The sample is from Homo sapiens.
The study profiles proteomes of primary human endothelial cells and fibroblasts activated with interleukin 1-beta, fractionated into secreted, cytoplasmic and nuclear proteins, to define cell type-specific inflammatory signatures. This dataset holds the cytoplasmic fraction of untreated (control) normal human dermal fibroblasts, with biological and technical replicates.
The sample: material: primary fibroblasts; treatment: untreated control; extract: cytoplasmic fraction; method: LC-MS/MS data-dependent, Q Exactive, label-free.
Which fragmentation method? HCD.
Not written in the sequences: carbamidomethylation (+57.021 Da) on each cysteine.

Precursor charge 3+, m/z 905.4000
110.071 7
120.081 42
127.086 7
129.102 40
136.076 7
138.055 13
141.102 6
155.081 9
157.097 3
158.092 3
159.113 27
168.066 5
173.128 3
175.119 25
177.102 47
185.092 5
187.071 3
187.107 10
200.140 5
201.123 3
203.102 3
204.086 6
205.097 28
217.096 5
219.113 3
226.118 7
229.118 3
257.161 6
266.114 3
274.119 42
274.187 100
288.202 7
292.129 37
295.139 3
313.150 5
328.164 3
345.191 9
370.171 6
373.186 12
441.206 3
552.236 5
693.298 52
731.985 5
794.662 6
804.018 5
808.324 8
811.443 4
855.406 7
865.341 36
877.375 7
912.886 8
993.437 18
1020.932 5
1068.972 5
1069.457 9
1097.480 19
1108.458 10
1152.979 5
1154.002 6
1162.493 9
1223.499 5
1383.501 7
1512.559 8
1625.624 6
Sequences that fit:
1. GFSVEGPSQAKIECDDKGDGSCDVR picked at isotope +1 (confidence 0.85)
Explained intensity: 77%
Bond coverage: 17 of 24
Protein: Filamin-A (FLNA, P21333)
Taxon: Homo sapiens
Observed mass: 2713.178 Da (M+1 peak)
Residues the ladder does not order: G1-F2, V4-E5, P7-Q9, G20-D23
Ion assignments: 120.081 imm. F, 127.086 internal GP-CO, 155.081 internal GP, 157.097 internal PS-CO, 158.092 y(1)-NH3, 159.113 internal SV-CO, 175.119 y(1), 177.102 a(2), 185.092 internal PS, 187.071 internal EG, 187.107 internal SV, 200.140 internal AK, 201.123 internal VE-CO, 205.097 b(2), 229.118 internal VE, 257.161 y(2)-NH3, 274.119 b(3)-H2O, 274.187 y(2), 292.129 b(3), 295.139 internal PSQ-H2O, 313.150 internal PSQ, 370.171 internal GPSQ, 373.186 b(4)-H2O, 693.298 y(6), 808.324 y(7), 865.341 y(8), 877.375 y(15)^2+, 912.886 y(16)^2+, 993.437 y(9), 1068.972 y(19)^2+, 1097.480 y(20)^2+, 1108.458 y(10), 1152.979 y(21)-H2O^2+, 1154.002 b(22)-H2O^2+, 1223.499 y(11), 1383.501 y(12), 1512.559 y(13), 1625.624 y(14)